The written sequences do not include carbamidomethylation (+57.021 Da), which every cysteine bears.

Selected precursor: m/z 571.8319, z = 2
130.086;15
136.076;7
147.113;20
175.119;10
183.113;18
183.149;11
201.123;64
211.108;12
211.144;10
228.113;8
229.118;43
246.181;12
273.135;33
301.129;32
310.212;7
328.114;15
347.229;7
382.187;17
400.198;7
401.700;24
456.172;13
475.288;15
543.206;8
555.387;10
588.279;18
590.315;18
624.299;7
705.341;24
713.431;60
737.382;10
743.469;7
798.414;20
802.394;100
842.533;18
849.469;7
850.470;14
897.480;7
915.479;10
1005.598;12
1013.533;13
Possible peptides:
1) HYVTSPIVVK (prob. 99%)
Mods: none | Elemental formula: C54H87N13O14 | Calculated mass: 1141.6495 Da | Precursor mass error: -0.3 ppm | Intensity explained: 32% | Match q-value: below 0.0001 | Source protein: Subtilisin-like protease (KK1_001073, A0A151SJB8) | Residues: 758-767 | Observed mass: 1141.649 Da | Residues the ladder does not order: T4-S5, P6-I7
Fragment assignments:
130.086;15 "y1-NH3"
136.076;7 "imm Y"
147.113;20 "y1"
175.119;10 "none"
183.113;18 "none"
183.149;11 "none"
201.123;64 "none"
211.108;12 "none"
211.144;10 "none"
228.113;8 "none"
229.118;43 "none"
246.181;12 "y2"
273.135;33 "a2"
301.129;32 "b2"
310.212;7 "int. PIV"
328.114;15 "none"
347.229;7 "none"
382.187;17 "b3-H2O"
400.198;7 "b3"
401.700;24 "none"
456.172;13 "none"
475.288;15 "none"
543.206;8 "none"
555.387;10 "y5"
588.279;18 "b5"
590.315;18 "none"
624.299;7 "none"
705.341;24 "none"
713.431;60 "none"
737.382;10 "none"
743.469;7 "y7"
798.414;20 "b7"
802.394;100 "none"
842.533;18 "y8"
849.469;7 "none"
850.470;14 "none"
897.480;7 "b8"
915.479;10 "none"
1005.598;12 "y9"
1013.533;13 "none"

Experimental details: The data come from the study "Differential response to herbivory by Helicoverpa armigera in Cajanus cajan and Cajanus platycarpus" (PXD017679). Sample: Cajanus cajan. Sample conditions: material: leaf. The protein sample was treated with trypsin for digestion. Spectrometer: Q Exactive HF.